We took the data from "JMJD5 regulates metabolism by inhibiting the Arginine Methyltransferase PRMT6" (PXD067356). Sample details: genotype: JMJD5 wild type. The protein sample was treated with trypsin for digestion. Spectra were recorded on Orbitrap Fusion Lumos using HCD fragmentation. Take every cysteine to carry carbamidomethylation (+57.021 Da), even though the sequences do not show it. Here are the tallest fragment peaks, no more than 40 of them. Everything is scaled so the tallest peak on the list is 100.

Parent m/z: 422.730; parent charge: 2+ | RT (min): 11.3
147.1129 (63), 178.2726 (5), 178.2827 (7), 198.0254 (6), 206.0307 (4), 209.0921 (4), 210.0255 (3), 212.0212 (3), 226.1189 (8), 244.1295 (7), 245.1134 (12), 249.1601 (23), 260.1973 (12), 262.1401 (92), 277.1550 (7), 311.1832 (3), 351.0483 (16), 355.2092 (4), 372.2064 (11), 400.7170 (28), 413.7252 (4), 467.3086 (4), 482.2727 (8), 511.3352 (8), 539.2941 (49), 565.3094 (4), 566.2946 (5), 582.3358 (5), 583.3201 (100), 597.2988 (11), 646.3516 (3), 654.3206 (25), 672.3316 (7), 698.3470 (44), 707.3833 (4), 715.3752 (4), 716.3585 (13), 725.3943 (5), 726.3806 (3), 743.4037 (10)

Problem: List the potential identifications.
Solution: TPRLDDK (99%)

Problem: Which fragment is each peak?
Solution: 147.1129 [y1] | 262.1401 [y2] | 646.3516 [y5] | 743.4037 [y6] | 372.2064 [y6(2+)] | 355.2092 [b3] | 583.3201 [b5] | 698.3470 [b6] | 244.1295 [y2-H2O] | 245.1134 [y2-NH3] | 725.3943 [y6-H2O] | 726.3806 [y6-NH3] | 565.3094 [b5-H2O] | 566.2946 [b5-NH3] | 413.7252 [precursor-H2O(2+)] | 482.2727 [int. PRLD] | 597.2988 [int. PRLDD]

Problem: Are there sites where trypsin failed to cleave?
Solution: It contains 1, located after R3.

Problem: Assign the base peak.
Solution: At m/z 583.3201 the ion is b5, which denotes the first 5 residues (TPRLD), charge 1+.

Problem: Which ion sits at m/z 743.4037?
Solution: That's y6 at m/z 743.4037, in other words the last 6 residues (PRLDDK), charge 1+.

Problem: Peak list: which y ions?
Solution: y1, y2, y5 and y6.